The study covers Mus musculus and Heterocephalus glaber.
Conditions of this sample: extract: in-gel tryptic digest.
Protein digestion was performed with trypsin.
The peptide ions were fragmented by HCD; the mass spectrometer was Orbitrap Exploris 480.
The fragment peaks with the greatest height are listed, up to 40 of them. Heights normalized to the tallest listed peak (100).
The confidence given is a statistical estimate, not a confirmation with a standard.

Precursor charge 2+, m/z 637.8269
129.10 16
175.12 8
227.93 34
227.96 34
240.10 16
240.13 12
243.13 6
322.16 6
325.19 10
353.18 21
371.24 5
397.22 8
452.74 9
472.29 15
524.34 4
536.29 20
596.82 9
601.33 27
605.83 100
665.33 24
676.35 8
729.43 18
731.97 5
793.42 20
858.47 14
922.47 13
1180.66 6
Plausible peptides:
#1 (pyro)-QQLEKETLM(ox)R 99%
Mods: cyclisation to pyroglutamate on the N-terminus and oxidation on M9
Molecular formula: C53H91N15O19S
Matched intensity: 71%
Neutral mass: 1273.639 Da
Residues the ladder does not order: Q1-Q2, T7-L8
Matched peaks: prec-CH4SO++ at 605.83, y5-CH4SO at 601.33, y5 at 665.33, b3 at 353.18, y6 at 793.42, y4 at 536.29, y6-CH4SO at 729.43, b2 at 240.10, y4-CH4SO at 472.29, y7-CH4SO at 858.47, y7 at 922.47, a3 at 325.19, y7-H2O++ at 452.74, y6++ at 397.22, y1 at 175.12, y2 at 322.16, y3-CH4SO at 371.24